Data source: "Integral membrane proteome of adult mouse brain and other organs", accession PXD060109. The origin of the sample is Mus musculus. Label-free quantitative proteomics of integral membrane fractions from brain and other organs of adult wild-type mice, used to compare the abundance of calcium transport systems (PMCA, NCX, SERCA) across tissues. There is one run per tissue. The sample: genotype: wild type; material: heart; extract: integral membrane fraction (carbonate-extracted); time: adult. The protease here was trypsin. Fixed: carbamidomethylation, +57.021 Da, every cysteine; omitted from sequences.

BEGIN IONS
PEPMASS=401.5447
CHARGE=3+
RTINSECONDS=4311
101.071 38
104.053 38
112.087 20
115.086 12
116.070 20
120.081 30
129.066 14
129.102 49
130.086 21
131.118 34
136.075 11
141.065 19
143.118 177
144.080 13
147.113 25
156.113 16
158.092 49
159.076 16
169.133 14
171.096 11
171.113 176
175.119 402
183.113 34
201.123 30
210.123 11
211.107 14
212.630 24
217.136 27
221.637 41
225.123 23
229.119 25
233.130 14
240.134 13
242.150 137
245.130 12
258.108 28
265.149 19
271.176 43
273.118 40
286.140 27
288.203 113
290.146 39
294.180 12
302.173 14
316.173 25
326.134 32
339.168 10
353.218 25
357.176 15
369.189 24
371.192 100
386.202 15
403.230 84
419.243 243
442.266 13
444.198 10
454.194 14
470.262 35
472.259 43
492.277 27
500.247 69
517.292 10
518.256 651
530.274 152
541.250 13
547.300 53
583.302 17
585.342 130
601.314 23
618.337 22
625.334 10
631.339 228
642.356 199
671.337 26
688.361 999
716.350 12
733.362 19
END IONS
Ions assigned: {"y1 +R": 175.119, "y2 +L": 288.203, "y3 +M": 419.243, "y3^2": 210.123, "y4 +Q": 547.300, "y5 +A": 618.337, "y6 +D": 733.362, "b2 +IQ": 242.150, "b3 +E": 371.192, "b4 +V": 470.262, "y1-NH3": 158.092, "y2-NH3": 271.176, "y4-NH3": 530.274, "y5-NH3": 601.314, "b2-NH3": 225.123, "a4": 442.266, "int VDA": 286.140, "int QEV-H2O": 339.168, "int QEV": 357.176, "immonium Q": 101.071, "immonium M": 104.053, "immonium R-NH3": 112.087}
Putative peptide: IQEVDAQMLR (0.99)
Mods: none
Precursor error: -0.2 ppm
Matched intensity: 30%
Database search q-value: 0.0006
Residues whose order the peaks leave open: I1-Q2